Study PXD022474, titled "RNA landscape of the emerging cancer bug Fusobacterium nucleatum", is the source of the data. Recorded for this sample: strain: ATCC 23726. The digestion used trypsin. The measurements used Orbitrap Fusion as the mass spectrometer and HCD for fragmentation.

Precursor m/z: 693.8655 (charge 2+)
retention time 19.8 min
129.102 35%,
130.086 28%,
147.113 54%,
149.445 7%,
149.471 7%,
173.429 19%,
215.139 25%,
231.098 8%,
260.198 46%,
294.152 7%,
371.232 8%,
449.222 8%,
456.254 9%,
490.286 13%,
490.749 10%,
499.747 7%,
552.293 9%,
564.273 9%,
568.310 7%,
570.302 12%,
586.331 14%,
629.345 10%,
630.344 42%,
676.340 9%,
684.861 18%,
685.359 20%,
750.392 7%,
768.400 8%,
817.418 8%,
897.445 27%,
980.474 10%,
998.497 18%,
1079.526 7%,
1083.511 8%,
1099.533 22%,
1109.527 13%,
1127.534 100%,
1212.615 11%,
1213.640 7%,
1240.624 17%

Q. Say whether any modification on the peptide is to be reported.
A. No modifications to list.

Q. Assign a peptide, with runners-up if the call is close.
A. EIGRNPTETEIK - confident, 99%

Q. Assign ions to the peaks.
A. 147.11 -> y(1) | 260.20 -> y(2) | 490.29 -> y(4) | 817.42 -> y(7) | 629.35 -> y(11)++ | 456.25 -> b(4) | 570.30 -> b(5) | 768.40 -> b(7) | 897.45 -> b(8) | 449.22 -> b(8)++ | 998.50 -> b(9) | 499.75 -> b(9)++ | 1127.53 -> b(10) | 564.27 -> b(10)++ | 1240.62 -> b(11) | 129.10 -> y(1)-H2O | 130.09 -> y(1)-NH3 | 371.23 -> y(3)-H2O | 552.29 -> b(5)-H2O | 750.39 -> b(7)-H2O | 980.47 -> b(9)-H2O | 490.75 -> b(9)-H2O++ | 1109.53 -> b(10)-H2O | 215.14 -> a(2) | 1099.53 -> a(10) | 684.86 -> parent-H2O++ | 685.36 -> parent-NH3++ | 231.10 -> internal TE

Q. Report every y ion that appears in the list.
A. y1, y2, y4, y7 and y11.

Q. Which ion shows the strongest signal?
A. m/z 1127.534 is assigned as b(10), that is, the first 10 residues (EIGRNPTETE), charge 1+.

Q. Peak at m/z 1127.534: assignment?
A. The ion b(10) gives the peak at m/z 1127.534; it corresponds to the first 10 residues (EIGRNPTETE), charge 1+.